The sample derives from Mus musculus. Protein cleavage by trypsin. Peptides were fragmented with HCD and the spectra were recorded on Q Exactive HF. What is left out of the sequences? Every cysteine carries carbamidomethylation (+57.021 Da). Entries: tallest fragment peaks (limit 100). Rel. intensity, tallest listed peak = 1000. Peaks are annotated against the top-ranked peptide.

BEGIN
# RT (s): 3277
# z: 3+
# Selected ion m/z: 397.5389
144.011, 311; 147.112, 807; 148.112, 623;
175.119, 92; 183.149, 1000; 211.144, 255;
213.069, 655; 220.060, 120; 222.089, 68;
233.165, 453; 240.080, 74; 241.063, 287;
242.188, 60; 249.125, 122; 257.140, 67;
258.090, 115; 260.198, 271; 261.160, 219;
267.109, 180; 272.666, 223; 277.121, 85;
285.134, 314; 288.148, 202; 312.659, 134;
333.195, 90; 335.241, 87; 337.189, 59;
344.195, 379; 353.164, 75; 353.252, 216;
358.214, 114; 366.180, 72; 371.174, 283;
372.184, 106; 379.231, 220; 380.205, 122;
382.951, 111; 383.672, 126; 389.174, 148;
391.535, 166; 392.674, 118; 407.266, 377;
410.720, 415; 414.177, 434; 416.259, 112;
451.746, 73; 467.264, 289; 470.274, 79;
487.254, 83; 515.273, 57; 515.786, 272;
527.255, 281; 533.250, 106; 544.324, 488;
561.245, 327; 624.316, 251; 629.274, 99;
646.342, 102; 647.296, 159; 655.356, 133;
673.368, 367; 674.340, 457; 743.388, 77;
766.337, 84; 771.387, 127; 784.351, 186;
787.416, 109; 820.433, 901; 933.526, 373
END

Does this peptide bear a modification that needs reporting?
No modifications to list.

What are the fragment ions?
{"y1": 147.11, "PL-CO internal": 183.15, "PL internal": 211.14, "LF-CO internal": 233.17, "b2-H2O": 240.08, "y2-H2O": 242.19, "HF-CO internal": 257.14, "b2": 258.09, "y2": 260.20, "LF internal": 261.16, "EH internal": 267.11, "y4²⁺": 272.67, "HF internal": 285.13, "y5²⁺": 337.19, "y8³⁺": 344.20, "b3-H2O": 353.16, "PLF internal": 358.21, "b3": 371.17, "b6-H2O²⁺": 383.67, "parent-H2O³⁺": 391.54, "b6²⁺": 392.67, "y3": 407.27, "y6²⁺": 410.72, "FEH internal": 414.18, "y7²⁺": 467.26, "PLFE internal": 487.25, "y8²⁺": 515.79, "y4": 544.32, "FEHF internal": 561.25, "PLFEH internal": 624.32, "b5-H2O": 629.27, "b5": 647.30, "y5-H2O": 655.36, "y5": 673.37, "b6-H2O": 766.34, "PLFEHF internal": 771.39, "b6": 784.35, "y6": 820.43, "y7": 933.53}

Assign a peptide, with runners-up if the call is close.
  CPLFEHFLK (99%)